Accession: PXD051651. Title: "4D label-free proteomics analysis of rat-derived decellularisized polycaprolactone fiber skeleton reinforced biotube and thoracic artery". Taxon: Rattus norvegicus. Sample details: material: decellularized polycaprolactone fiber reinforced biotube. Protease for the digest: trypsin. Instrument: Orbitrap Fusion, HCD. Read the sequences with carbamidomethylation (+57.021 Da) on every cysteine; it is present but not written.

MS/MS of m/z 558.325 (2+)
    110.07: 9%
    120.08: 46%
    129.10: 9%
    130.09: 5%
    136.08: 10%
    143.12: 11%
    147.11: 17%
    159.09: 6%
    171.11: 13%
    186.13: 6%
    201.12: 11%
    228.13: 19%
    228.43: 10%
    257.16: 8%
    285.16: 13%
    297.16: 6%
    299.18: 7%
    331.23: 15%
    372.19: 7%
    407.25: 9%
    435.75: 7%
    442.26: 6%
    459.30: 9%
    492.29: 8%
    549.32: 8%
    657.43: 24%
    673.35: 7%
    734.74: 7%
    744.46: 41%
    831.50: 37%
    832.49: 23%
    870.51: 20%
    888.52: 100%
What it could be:
1. GGLGSSVVQALK (0.99)
PTMs: none; Calculated mass: 1114.6346 Da; Backbone bonds with an ion: 7 of 11; Protein match: Interferon gamma inducible protein, isoform CRA_a (Ifi47, A6HDU9); Protein positions: 392-403; Taxon: Rattus norvegicus; Order not fixed by the main ion series: G1-L3, A10-L11
Identified fragments:
m/z 129.10: y1-H2O
m/z 130.09: y1-NH3
m/z 143.12: int. GL-CO
m/z 147.11: y1
m/z 171.11: int. GL
m/z 228.13: b3
m/z 257.16: a4
m/z 285.16: b4
m/z 331.23: y3
m/z 372.19: b5
m/z 407.25: y8-H2O²⁺
m/z 442.26: y4-NH3
m/z 459.30: y4
m/z 492.29: y10-H2O²⁺
m/z 549.32: precursor-H2O²⁺
m/z 657.43: y6
m/z 744.46: y7
m/z 831.50: y8
m/z 870.51: y9-H2O
m/z 888.52: y9